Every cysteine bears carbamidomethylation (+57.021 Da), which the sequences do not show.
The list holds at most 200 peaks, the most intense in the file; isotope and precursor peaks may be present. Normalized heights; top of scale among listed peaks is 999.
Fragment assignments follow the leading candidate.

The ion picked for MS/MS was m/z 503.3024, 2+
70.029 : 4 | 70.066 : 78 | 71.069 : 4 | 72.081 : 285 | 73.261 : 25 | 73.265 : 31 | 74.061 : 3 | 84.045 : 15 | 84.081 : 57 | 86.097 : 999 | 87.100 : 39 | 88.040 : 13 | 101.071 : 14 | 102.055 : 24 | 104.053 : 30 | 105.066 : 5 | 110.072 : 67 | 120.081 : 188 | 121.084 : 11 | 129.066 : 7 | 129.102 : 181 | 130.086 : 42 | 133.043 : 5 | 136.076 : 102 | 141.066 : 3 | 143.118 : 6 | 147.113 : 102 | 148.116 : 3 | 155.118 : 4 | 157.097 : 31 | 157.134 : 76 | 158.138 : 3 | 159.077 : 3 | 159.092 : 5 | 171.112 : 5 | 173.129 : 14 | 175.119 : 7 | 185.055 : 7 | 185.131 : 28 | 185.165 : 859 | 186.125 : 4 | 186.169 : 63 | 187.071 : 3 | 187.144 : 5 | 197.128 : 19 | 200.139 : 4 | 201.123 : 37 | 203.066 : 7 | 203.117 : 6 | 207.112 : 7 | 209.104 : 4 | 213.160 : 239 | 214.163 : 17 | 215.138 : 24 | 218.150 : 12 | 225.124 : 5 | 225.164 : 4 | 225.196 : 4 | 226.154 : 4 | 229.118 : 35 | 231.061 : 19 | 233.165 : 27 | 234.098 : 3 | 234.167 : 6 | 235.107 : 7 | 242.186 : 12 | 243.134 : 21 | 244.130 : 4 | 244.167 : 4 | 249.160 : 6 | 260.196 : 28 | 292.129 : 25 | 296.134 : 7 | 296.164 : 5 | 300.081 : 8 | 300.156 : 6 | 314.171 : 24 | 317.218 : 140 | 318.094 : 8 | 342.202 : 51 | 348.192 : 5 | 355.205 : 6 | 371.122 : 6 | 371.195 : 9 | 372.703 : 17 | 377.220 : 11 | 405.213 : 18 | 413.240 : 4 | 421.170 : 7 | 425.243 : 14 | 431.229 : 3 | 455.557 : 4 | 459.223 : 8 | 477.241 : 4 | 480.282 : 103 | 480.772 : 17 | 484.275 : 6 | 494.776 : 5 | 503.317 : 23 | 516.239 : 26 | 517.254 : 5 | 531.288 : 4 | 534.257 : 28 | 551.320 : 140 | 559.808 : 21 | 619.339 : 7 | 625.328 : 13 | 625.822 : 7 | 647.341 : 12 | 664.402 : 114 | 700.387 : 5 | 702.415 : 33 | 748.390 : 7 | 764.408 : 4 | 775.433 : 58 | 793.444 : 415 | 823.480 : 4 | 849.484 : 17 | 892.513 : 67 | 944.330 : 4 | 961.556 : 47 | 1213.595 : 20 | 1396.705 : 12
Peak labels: 147.113 y1 | 260.196 y2 | 317.218 y3 | 480.282 y4 | 551.320 y5 | 664.402 y6 | 793.444 y7 | 892.513 y8 | 213.160 b2 | 342.202 b3 | 129.102 y1-18 | 130.086 y1-17 | 242.186 y2-18 | 775.433 y7-18 | 185.165 a2 | 143.118 internal GL-28 | 171.112 internal GL | 201.123 internal VE-28 | 207.112 internal AY-28 | 215.138 internal EI-28 | 225.124 internal EI-18 | 229.118 internal VE | 235.107 internal AY | 243.134 internal EI | 292.129 internal AYG | 314.171 internal EIA | 348.192 internal IAY | 405.213 internal IAYG | 413.240 internal VEIA | 72.081 immonium V | 84.045 immonium E-18 | 84.081 immonium K-17 | 86.097 immonium L/I | 102.055 immonium E | 136.076 immonium Y | 87.100 immonium L/I M+1 | 148.116 y1 M+1 | 186.169 a2 M+1 | 214.163 b2 M+1
Candidate: LVEIAYGLK
Certainty: confident, 99%
Formula: C48H80N10O13 | Error: -0.4 ppm | Matched intensity: 78% | Protein: Elongation factor 1-delta (NEMVEDRAFT_v1g219557, A7SYL3) | Protein positions: 216-224 | Precursor neutral mass: 1004.590 Da | Order not shown by the fragments: none

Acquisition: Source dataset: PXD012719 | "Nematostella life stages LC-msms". Species sampled: Nematostella vectensis. Protein cleavage by trypsin. The experiment used Q Exactive as its mass spectrometer. Peaks come from MaxQuant's processed lists, in which most multiply charged fragments are given as 1+.